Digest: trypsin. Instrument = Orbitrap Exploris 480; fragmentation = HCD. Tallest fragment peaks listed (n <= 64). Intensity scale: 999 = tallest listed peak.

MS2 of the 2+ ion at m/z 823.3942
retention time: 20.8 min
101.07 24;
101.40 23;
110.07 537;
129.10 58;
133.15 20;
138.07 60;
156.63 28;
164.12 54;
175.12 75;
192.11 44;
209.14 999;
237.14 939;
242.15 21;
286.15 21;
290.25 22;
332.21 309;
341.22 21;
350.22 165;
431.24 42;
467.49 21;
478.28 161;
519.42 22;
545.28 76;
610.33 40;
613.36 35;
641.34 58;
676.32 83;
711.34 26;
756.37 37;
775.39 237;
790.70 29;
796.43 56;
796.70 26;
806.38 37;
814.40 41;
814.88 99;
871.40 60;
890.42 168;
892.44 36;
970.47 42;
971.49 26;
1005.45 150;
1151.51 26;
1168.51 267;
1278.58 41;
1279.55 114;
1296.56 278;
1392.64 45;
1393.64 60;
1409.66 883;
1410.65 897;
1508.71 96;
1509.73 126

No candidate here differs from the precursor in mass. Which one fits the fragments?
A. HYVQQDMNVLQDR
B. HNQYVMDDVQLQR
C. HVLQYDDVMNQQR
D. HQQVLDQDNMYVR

C (HVLQYDDVMNQQR).

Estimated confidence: very high
Labelled peaks: 101.07 = imm. Q | 110.07 = imm. H | 175.12 = y1 | 209.14 = a2 | 237.14 = b2 | 242.15 = internal LQ | 286.15 = y2-NH3 | 332.21 = b3-H2O | 341.22 = internal VLQ | 350.22 = b3 | 431.24 = y3 | 478.28 = b4 | 545.28 = y4 | 641.34 = b5 | 676.32 = y5 | 756.37 = b6 | 775.39 = y6 | 814.40 = prec-H2O 2+ | 814.88 = prec-NH3 2+ | 871.40 = b7 | 890.42 = y7 | 970.47 = b8 | 1005.45 = y8 | 1168.51 = y9 | 1279.55 = y10-NH3 | 1296.56 = y10 | 1392.64 = y11-NH3 | 1393.64 = y11-NH3 isotope | 1409.66 = y11 | 1410.65 = y11 isotope | 1508.71 = y12